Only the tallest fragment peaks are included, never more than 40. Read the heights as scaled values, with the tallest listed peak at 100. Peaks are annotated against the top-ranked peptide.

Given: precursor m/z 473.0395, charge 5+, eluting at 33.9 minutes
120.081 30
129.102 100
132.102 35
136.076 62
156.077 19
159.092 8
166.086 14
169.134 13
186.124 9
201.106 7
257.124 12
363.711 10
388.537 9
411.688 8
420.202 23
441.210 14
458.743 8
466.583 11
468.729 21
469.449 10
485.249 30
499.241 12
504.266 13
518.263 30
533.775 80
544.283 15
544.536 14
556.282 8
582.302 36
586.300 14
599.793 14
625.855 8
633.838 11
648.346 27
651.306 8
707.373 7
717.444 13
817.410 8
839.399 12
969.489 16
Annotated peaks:
  166.086 y1
  648.346 y5
  969.489 y8
  485.249 y8++
  533.775 y9++
  582.302 y10++
  388.537 y10+++
  839.399 b6
  420.202 b6++
  468.729 b7++
  518.263 b8++
  599.793 b9++
  817.410 y14-NH3++
  411.688 b6-NH3++
  120.081 F immonium
  136.076 Y immonium
  159.092 W immonium
Ranked matches: {"KMQHWQPVYPPPSHPQRTF": "90%"}
PTMs: none | Molecular formula: C110H157N31O26S | Matched intensity: 54% | Organism: Homo sapiens | Residues the ladder does not order: K1-Q6, P12-H14, P15-T18

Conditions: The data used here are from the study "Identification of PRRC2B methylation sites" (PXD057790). Source species: Homo sapiens. Conditions of this sample: strain: HEK 293T; extract: chymotrypsin digest. The protease used was chymotrypsin. Fragmentation by HCD; spectra measured on Q Exactive.